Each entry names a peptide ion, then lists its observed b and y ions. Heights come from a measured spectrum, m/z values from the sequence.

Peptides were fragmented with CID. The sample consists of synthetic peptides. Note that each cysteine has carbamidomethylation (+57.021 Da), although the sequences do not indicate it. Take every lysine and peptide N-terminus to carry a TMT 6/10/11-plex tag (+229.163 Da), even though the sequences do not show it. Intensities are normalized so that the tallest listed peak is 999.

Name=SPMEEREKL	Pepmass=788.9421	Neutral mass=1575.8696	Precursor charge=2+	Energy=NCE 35
#mz,rel. int.,ion
317.20,390,b1
387.76,49,y4^2+
414.26,24,b2
452.28,97,y5^2+
480.24,24,b6^2+
489.36,317,y2
516.80,73,y6^2+
544.77,73,b7^2+
545.30,146,b3
618.40,219,y3
630.84,731,y8^2+
674.34,877,b4
723.39,731,b8^2+
774.50,731,y4
803.38,317,b5
903.55,731,y5
959.48,122,b6
1032.59,73,y6
1088.52,268,b7
1163.63,49,y7
1260.68,999,y8

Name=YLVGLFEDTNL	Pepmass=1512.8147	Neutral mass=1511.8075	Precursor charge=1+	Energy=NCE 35
#mz,rel. int.,ion
506.32,70,b2
605.39,20,b3
662.41,20,b4
775.49,40,b5
1007.50,240,y9
1120.59,90,y10
1267.68,10,b9
1381.72,999,b10

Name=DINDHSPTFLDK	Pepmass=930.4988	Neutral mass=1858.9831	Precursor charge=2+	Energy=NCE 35
#mz,rel. int.,ion
345.20,100,b1
376.28,420,y1
458.28,50,b2
475.28,20,y6^2+
491.30,70,y2
572.32,80,b3
587.33,10,y8^2+
604.39,90,y3
687.35,999,b4
701.86,10,y10^2+
742.86,20,b11^2+
751.46,80,y4
758.40,90,y11^2+
824.41,260,b5
852.50,110,y5
911.44,250,b6
949.56,410,y6
1008.49,10,b7
1036.59,190,y7
1109.54,10,b8
1173.65,649,y8
1256.61,40,b9
1288.67,30,y9
1369.69,50,b10
1402.72,40,y10
1484.72,290,b11
1515.80,40,y11

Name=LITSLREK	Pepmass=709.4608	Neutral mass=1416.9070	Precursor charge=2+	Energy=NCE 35
#mz,rel. int.,ion
343.25,907,b1
376.28,539,y1
387.76,26,y4^2+
431.27,39,y5^2+
456.34,592,b2
457.31,197,b6^2+
481.80,66,y6^2+
505.32,342,y2
521.83,158,b7^2+
538.34,92,y7^2+
557.39,250,b3
644.42,250,b4
661.42,184,y3
757.50,145,b5
774.50,197,y4
861.54,263,y5
913.60,276,b6
962.58,946,y6
1042.65,394,b7
1075.67,999,y7

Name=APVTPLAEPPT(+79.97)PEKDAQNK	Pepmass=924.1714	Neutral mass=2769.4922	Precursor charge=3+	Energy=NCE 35
#mz,rel. int.,ion
301.21,50,b1
345.21,20,y4^2+
376.28,130,y1
398.26,10,b2
490.32,50,y2
497.33,40,b3
581.35,90,y6^2+
598.38,120,b4
618.38,30,y3
645.87,30,y7^2+
689.41,200,y4
694.40,999,y8^2+
695.43,579,b5
784.91,70,y9^2+
804.44,60,y5
808.51,60,b6
833.43,609,y10^2+
879.55,120,b7
881.96,380,y11^2+
946.48,20,y12^2+
982.00,30,y13^2+
984.04,30,b14^2+
1008.59,639,b8
1038.54,90,y14^2+
1041.55,80,b15^2+
1077.07,70,b16^2+
1087.07,50,y15^2+
1105.65,30,b9
1137.59,20,y16^2+
1141.10,20,b17^2+
1161.70,20,y6
1187.13,230,y17^2+
1198.12,20,b18^2+
1202.70,10,b10
1235.65,170,y18^2+
1290.74,10,y7
1387.79,50,y8
1665.86,10,y10
1762.91,10,y11

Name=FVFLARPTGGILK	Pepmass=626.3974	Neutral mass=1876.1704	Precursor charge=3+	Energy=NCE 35
#mz,rel. int.,ion
188.64,10,y1^2+
376.28,300,y1
377.24,320,b1
457.80,80,y7^2+
476.31,390,b2
482.30,450,b6^2+
489.36,370,y2
530.83,20,b7^2+
535.85,80,y8^2+
571.37,100,y9^2+
581.35,20,b8^2+
602.44,90,y3
609.86,40,b9^2+
638.37,50,b10^2+
659.47,120,y4
694.92,160,b11^2+
701.44,599,y11^2+
716.49,270,y5
736.46,320,b4
750.98,999,y12^2+
807.50,260,b5
817.53,80,y6
914.59,729,y7
963.60,30,b6
1388.83,10,b11
1501.91,20,b12

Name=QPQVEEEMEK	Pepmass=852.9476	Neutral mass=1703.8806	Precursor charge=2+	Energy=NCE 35
#mz,rel. int.,ion
358.23,400,b1
376.28,140,y1
505.32,60,y2
583.34,100,b3
636.36,130,y3
674.34,100,y9^2+
682.41,80,b4
765.40,140,y4
811.45,110,b5
894.44,140,y5
940.49,80,b6
1023.49,130,y6
1069.54,90,b7
1122.56,130,y7
1200.58,50,b8
1250.61,20,y8
1329.62,140,b9
1347.67,999,y9

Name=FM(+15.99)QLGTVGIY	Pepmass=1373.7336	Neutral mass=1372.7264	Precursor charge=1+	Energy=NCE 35
#mz,rel. int.,ion
524.27,30,b2
652.33,80,b3
765.42,170,b4
822.44,80,b5
923.49,330,b6
997.50,20,y9
1022.55,769,b7
1079.58,380,b8
1192.66,999,b9

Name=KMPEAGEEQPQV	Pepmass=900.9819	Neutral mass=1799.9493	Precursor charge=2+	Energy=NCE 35
#mz,rel. int.,ion
343.20,153,y3
471.26,28,y4
536.81,55,b6^2+
587.43,264,b1
600.30,42,y5
601.34,180,b7^2+
665.86,208,b8^2+
718.47,194,b2
729.34,97,y6
729.89,943,b9^2+
778.41,236,b10^2+
786.36,83,y7
815.52,111,b3
842.44,999,b11^2+
857.40,291,y8
944.56,83,b4
986.44,14,y9
1015.60,69,b5
1072.62,55,b6
1083.50,42,y10
1201.67,125,b7
1214.54,42,y11
1330.71,111,b8
1458.77,444,b9

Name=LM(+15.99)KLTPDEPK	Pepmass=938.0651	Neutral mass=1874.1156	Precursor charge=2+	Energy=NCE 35
#mz,rel. int.,ion
343.25,20,b1
376.28,180,y1
473.33,899,y2
531.34,30,b5^2+
602.37,819,y3
637.38,150,b7^2+
693.42,20,y8^2+
701.90,70,b8^2+
717.40,30,y4
750.43,10,b9^2+
766.94,70,y9^2+
814.45,390,y5
847.55,40,b3
915.50,230,y6
960.63,110,b4
1028.58,60,y7
1061.68,260,b5
1273.76,999,b7
1385.84,40,y8
1402.80,430,b8
1499.85,20,b9
1532.88,20,y9